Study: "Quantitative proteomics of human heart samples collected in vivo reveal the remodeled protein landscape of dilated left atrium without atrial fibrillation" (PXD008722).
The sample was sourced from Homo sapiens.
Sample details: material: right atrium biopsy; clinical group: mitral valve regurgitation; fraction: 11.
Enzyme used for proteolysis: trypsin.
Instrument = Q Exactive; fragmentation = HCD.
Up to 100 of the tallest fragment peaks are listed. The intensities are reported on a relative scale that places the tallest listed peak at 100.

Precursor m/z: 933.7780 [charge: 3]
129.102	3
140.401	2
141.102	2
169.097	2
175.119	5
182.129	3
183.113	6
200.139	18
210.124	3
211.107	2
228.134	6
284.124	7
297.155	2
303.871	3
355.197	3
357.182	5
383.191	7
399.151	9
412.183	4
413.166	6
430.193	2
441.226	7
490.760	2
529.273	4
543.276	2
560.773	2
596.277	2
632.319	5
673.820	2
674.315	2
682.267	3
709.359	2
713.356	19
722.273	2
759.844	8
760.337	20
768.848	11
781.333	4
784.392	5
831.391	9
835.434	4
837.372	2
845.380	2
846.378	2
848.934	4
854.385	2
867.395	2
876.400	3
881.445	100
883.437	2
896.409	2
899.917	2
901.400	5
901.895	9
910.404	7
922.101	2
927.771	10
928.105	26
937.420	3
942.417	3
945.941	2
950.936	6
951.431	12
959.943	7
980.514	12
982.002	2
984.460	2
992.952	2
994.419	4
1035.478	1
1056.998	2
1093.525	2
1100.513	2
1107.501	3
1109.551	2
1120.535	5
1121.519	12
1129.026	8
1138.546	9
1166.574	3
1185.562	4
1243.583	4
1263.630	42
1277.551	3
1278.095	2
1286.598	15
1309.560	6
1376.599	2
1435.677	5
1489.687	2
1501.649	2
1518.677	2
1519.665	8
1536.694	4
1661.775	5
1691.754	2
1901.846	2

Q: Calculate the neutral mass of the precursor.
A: (m/z − 1.00728) × 3 = 2798.312 Da.

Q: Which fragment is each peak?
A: 141.102: internal PA-CO, 169.097: internal PA, 175.119: y1+, 200.139: a2+, 210.124: b2-H2O+, 211.107: b2-NH3+, 228.134: b2+, 284.124: internal PEG, 297.155: b3-H2O+, 357.182: y6++, 383.191: internal PGEV, 399.151: internal PEGD, 412.183: b4-H2O+, 413.166: b4-NH3+, 430.193: b4+, 441.226: y8++, 490.760: y9++, 529.273: y4+, 543.276: b5+, 560.773: b11-H2O++, 632.319: y12++, 673.820: b13-H2O++, 674.315: b13-NH3++, 713.356: y6+, 759.844: b15-H2O++, 760.337: b15-NH3++, 768.848: b15++, 784.392: y7+, 831.391: y16++, 837.372: b17-NH3++, 881.445: y8+, 899.917: y17++, 901.400: b18-H2O++, 901.895: b18-NH3++, 910.404: b18++, 927.771: prec-H2O+++, 928.105: prec-NH3+++, 950.936: b19-H2O++, 951.431: b19-NH3++, 959.943: b19++, 980.514: y9+, 984.460: b10-NH3+, 992.952: y19++, 1035.478: b21-NH3++, 1056.998: y20++, 1100.513: y21++, 1109.551: y10+, 1120.535: b11-H2O+, 1121.519: b11-NH3+, 1129.026: y22++, 1138.546: b11+, 1166.574: y11+, 1185.562: y23++, 1263.630: y12+, 1286.598: y25++, 1435.677: y14+, 1518.677: b15-H2O+, 1519.665: b15-NH3+, 1536.694: b15+, 1661.775: y16+, 1901.846: b19-NH3+

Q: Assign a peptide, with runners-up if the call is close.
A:
1. QVSDLGSKGEHPEGDPGEVPAPSPQER | 99%

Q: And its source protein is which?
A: Transforming acidic coiled-coil-containing protein 2 (TACC2, O95359), residues 471 to 497.

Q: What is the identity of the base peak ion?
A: That's y8+ at m/z 881.445, in other words the last 8 residues (PAPSPQER), charge 1+.